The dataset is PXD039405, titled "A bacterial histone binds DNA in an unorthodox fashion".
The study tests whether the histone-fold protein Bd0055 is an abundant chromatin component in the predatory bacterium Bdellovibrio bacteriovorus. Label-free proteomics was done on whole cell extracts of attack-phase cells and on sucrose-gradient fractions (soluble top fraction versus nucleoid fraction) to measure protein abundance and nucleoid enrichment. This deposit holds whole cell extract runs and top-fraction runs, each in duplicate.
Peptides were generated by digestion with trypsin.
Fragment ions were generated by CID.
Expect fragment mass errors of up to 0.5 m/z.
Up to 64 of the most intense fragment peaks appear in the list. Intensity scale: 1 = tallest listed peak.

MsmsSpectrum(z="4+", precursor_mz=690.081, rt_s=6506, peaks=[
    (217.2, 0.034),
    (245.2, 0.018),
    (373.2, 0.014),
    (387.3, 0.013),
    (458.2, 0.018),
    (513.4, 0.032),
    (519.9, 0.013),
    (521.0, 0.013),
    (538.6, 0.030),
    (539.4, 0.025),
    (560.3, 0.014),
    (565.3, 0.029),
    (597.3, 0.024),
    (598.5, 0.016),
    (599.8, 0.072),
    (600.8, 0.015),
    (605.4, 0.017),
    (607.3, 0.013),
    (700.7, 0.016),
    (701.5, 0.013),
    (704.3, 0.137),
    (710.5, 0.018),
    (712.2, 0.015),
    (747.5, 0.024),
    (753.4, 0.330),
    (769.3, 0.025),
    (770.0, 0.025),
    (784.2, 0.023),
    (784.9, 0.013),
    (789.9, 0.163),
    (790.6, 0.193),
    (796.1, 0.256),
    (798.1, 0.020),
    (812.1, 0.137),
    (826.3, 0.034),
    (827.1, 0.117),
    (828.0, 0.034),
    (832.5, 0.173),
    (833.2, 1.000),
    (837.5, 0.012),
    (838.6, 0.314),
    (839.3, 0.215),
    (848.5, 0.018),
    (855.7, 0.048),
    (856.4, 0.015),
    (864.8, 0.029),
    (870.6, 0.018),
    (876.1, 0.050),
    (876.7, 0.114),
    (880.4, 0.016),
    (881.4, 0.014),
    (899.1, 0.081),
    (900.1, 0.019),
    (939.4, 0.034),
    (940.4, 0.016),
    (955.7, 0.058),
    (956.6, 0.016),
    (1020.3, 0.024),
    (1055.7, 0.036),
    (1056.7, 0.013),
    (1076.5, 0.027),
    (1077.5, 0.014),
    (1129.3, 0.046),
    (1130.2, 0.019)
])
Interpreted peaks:
| m/z | ion |
|---|---|
| 597.3 | y5 |
| 826.3 | y7 |
| 939.4 | y8 |
| 1076.5 | y9 |
| 769.3 | y13^2 |
| 513.4 | y13^3 |
| 827.1 | y14^2 |
| 855.7 | y15^2 |
| 899.1 | y16^2 |
| 599.8 | y16^3 |
| 955.7 | y17^2 |
| 1020.3 | y18^2 |
| 1055.7 | y19^2 |
| 704.3 | y19^3 |
| 1129.3 | y20^2 |
| 753.4 | y20^3 |
| 796.1 | y21^3 |
| 838.6 | y22^3 |
| 789.9 | y21-H2O^3 |
| 832.5 | b15-H2O^2 or y22-H2O^3 |
| 940.4 | y8 M+1 |
| 1077.5 | y9 M+1 |
Interpretation: MIQQFAELSGDHNPIHLNDEYASK, probability 0.99
PTMs: none | Elemental formula: C120H181N33O40S | Calculated monoisotopic mass: 2756.2864 Da | Share of listed intensity explained: 46% | Bonds covered: 14 of 23 | Protein match: Protein dehydratase (B9G79_14660, A0A1Z3NB62) | Position in protein: 21-44 | Taxon: Bdellovibrio bacteriovorus | Observed mass: 2756.295 Da